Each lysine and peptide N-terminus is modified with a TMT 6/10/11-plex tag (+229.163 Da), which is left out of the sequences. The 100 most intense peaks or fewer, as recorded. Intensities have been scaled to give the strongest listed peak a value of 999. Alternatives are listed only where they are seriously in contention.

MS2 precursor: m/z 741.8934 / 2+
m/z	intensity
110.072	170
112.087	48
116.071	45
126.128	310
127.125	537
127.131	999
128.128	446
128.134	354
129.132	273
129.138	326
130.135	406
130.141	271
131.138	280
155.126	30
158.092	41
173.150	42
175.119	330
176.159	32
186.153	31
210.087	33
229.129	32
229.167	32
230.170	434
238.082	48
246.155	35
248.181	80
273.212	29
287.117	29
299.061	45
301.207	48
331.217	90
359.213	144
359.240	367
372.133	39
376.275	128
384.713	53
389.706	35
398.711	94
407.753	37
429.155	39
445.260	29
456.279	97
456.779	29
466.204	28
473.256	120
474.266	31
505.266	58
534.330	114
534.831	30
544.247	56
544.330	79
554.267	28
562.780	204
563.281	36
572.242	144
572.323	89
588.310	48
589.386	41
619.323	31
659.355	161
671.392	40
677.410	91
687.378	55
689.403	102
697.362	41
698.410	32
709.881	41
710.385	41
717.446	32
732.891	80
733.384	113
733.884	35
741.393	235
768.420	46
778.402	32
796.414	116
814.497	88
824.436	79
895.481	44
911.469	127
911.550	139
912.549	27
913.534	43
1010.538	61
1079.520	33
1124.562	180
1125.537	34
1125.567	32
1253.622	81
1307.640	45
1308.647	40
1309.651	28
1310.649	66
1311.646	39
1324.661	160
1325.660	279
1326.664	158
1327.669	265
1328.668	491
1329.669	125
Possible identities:
* ENVSHVNDLAR, almost certain, 99%
Precursor error: -4.5 ppm | Matched intensity: 66% | Cleavages seen: 10 of 10 | Protein: Dystrophin (DMD, A0A9L0RJK9) | Location: 3125-3135 | Protein's organism: Equus caballus
Fragment ions:
175.119 y1
246.155 y2
359.240 y3
474.266 y4
588.310 y5
687.378 y6
824.436 y7
911.469 y8
1010.538 y9
359.213 b1
473.256 b2
572.323 b3
659.355 b4
796.414 b5
398.711 b5(2+)
895.481 b6
505.266 b7(2+)
1124.562 b8
562.780 b8(2+)
619.323 b9(2+)
158.092 y1-NH3
229.129 y2-NH3
778.402 b5-H2O
389.706 b5-H2O(2+)
554.267 b8-NH3(2+)
331.217 a1
445.260 a2
544.330 a3
768.420 a5
732.891 p-H2O(2+)
733.384 p-NH3(2+)
466.204 int(HVND)
110.072 Imm-H
112.087 Imm-R-NH3
230.170 whole tag
126.128 reporter ion
127.125 reporter ion
127.131 reporter ion
128.128 reporter ion
128.134 reporter ion
129.132 reporter ion
129.138 reporter ion
130.135 reporter ion
130.141 reporter ion
131.138 reporter ion
563.281 b8(2+) iso1
733.884 p-NH3(2+) iso1
1125.567 b8 iso1

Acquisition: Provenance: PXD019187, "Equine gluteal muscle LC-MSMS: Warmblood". The sample was obtained from Equus caballus. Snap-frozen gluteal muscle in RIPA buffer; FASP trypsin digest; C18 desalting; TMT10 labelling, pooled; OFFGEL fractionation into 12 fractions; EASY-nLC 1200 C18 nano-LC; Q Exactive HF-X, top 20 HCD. Sample details: strain: Warmblood; material: gluteus medius muscle; mixed groups: myofibrillar myopathy and control horses in one TMT10 set; extract: RIPA buffer protein extract, tryptic peptides. The digest was prepared with trypsin.